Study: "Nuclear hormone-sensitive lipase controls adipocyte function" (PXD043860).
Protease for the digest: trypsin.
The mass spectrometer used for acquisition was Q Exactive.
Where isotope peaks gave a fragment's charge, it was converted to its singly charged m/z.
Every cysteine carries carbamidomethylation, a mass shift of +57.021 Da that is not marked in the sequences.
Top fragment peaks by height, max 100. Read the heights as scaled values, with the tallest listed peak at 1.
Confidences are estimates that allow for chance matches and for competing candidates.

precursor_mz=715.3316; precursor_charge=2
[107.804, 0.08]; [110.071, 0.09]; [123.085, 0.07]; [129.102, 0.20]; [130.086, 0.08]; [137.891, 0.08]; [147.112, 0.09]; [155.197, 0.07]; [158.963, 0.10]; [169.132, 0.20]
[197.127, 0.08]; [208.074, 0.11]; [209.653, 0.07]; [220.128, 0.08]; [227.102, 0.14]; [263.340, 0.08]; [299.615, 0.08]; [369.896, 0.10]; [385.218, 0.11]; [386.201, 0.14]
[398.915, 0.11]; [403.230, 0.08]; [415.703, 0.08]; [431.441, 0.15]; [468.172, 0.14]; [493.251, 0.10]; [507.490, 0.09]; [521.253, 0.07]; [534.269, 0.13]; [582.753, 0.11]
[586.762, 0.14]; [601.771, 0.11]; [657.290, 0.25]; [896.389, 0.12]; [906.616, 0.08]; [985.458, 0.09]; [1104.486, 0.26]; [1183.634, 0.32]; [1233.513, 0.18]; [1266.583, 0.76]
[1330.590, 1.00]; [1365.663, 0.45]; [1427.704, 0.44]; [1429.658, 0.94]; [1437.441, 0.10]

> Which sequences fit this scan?
VPENTM[Oxidation]HAMQQK (prob. 0.99)

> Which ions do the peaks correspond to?
- 1330.590: y11
- 1429.658: p
- 1266.583: y11-CH4SO
- 1104.486: y9
- 657.290: y11-NH3++
- 129.102: y1-H2O
- 169.132: a2
- 1233.513: y10
- 386.201: y3-NH3
- 534.269: y4
- 896.389: b8
- 385.218: y3-H2O
- 147.112: y1
- 110.071: immonium H
- 197.127: b2
- 403.230: y3
- 130.086: y1-NH3

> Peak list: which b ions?
b2 and b8.

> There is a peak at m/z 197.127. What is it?
m/z 197.127, ion b2, the first 2 residues (VP), charge 1+.